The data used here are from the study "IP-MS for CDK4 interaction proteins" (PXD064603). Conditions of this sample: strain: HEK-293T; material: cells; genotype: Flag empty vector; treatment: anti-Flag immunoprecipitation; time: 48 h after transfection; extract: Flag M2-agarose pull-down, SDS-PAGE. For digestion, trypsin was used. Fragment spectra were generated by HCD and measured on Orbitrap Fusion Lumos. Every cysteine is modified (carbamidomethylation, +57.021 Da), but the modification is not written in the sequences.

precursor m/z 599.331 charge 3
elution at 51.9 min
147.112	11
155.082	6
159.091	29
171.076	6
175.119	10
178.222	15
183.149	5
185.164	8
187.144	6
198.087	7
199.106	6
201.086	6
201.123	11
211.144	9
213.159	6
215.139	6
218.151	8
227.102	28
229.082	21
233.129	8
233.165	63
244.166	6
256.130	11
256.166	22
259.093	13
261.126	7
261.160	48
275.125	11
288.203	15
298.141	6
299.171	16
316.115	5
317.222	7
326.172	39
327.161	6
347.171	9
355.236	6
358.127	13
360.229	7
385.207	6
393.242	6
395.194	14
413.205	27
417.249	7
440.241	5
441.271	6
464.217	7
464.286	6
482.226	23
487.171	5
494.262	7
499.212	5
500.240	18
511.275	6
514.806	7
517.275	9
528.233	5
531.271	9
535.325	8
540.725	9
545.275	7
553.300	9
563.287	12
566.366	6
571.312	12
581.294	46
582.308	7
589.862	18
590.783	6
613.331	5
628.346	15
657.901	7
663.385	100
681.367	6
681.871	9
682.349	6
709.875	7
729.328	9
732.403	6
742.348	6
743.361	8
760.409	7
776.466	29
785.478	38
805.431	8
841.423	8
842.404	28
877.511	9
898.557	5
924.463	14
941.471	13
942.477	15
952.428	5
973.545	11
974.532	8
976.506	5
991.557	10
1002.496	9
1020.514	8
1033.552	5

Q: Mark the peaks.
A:
147.11,y(1)+ +K
218.15,y(2)+ +A
317.22,y(3)+ +V
464.29,y(4)+ +F
535.33,y(5)+ +A
663.39,y(7)+ +GA
776.47,y(8)+ +I
877.51,y(9)+ +T
991.56,y(10)+ +N
261.16,b(2)+ +FL
360.23,b(3)+ +V
417.25,b(4)+ +G
805.43,b(7)+ +PYQ
1020.51,b(9)+ +NT
201.12,y(2)-NH3+
973.55,y(10)-H2O+
974.53,y(10)-NH3+
681.37,y(13)-H2O++
709.88,y(14)-H2O++
1002.50,b(9)-H2O+
233.17,a(2)+
347.17,int. GAAF
681.87,y(13)-H2O++ isotope

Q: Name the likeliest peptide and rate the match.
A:
#1 FLVGPYQNTIGAAFVAK	99%

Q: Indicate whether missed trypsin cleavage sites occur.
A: None.

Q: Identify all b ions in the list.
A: b2, b3, b4, b7 and b9.